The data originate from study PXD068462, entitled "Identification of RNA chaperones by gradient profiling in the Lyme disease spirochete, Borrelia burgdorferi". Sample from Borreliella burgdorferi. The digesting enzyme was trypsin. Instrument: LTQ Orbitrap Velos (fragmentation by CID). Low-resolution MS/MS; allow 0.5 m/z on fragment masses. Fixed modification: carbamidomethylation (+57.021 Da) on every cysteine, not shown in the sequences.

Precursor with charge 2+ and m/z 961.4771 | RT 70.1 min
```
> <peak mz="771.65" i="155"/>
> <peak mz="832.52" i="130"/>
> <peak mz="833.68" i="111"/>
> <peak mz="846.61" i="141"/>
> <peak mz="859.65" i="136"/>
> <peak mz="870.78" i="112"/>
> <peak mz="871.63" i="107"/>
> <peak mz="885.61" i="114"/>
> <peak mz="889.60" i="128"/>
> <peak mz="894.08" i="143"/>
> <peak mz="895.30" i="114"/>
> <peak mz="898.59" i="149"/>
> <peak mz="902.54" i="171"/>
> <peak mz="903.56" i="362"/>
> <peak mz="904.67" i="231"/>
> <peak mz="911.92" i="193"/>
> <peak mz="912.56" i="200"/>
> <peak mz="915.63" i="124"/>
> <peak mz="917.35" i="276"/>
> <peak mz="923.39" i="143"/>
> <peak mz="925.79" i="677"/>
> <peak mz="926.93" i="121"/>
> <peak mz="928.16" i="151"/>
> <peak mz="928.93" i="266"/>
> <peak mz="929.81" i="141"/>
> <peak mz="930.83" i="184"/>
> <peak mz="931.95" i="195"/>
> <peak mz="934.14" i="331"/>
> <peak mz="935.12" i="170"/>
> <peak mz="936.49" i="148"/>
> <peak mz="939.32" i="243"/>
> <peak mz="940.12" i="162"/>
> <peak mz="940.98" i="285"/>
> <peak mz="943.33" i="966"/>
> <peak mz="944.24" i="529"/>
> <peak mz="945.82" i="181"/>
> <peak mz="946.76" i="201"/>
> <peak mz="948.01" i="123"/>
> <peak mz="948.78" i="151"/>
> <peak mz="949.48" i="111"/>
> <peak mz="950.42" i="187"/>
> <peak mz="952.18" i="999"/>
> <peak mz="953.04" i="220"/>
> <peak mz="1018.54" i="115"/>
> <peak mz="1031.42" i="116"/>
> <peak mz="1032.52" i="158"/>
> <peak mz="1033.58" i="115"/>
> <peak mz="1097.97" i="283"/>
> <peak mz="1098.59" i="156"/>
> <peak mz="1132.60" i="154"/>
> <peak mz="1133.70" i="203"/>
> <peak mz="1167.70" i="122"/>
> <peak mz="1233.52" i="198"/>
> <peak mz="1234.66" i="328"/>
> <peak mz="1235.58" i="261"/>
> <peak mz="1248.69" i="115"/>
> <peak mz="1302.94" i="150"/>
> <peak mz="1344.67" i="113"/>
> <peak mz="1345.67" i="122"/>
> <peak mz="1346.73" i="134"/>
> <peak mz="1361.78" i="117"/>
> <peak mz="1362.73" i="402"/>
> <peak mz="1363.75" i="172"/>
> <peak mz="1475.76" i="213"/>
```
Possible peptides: no peptide assigned
Precursor neutral mass: 1920.940 Da